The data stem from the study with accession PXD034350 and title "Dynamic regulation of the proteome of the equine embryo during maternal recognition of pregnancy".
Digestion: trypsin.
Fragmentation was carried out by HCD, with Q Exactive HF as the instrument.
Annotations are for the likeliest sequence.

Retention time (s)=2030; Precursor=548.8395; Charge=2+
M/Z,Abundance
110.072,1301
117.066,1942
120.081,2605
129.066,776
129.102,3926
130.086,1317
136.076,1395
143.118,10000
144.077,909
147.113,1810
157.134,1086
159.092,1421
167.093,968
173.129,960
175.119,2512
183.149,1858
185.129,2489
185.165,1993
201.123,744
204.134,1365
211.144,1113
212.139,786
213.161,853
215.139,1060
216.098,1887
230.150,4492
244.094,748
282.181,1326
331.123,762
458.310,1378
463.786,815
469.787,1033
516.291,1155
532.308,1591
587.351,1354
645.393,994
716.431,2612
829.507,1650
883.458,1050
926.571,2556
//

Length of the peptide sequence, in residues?
Residue count: 10.

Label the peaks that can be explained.
129.102 -> y1-H2O | 130.086 -> y1-NH3 | 143.118 -> a1 | 147.113 -> y1 | 282.181 -> PLA internal | 463.786 -> y9^2 | 532.308 -> y5 | 645.393 -> y6 | 716.431 -> y7 | 829.507 -> y8 | 926.571 -> y9

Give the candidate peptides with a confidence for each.
[+57.0215]-IPLAIAQVSK - high

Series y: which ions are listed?
y1, y5, y6, y7, y8 and y9.